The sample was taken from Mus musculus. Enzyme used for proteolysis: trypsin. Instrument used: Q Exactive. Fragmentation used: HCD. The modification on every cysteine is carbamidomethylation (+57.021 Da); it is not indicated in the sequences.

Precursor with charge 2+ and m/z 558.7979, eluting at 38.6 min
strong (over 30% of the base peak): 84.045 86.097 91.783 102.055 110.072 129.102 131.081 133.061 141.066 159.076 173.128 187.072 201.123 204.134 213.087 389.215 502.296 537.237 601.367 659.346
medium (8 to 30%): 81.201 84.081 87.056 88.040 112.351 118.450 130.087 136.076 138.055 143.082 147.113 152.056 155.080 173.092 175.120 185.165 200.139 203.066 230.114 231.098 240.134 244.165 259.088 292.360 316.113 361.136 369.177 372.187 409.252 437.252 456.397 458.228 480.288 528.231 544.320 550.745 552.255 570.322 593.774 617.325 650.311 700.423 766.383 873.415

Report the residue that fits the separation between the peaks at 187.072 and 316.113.
Gap: 129.041 | Match: glutamate (E) | Residue mass: 129.043

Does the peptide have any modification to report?
No modification to report.

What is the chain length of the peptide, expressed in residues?
The peptide has 11 residues.

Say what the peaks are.
y1 +K 147.113
y2 +G 204.134
y4 +GQ 389.215
y5 +I 502.296
y6 +V 601.367
y7 +V 700.423
b2 +GE 187.072
b3 +E 316.113
y1-H2O 129.102
y1-NH3 130.087
y4-NH3 372.187
a2 159.076
E-H2O immonium 84.045
K-NH3 immonium 84.081
L/I immonium 86.097
E immonium 102.055

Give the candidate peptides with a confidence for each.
{"GEETVVIGQGK": 0.99}

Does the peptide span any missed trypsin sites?
None present.

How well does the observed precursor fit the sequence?
The m/z should be 558.7984 in theory, so the error is -0.9 ppm.

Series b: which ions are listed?
b2 and b3.

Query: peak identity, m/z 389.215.
Peak at m/z 389.215, assigned y4: the last 4 residues (GQGK), charge 1+.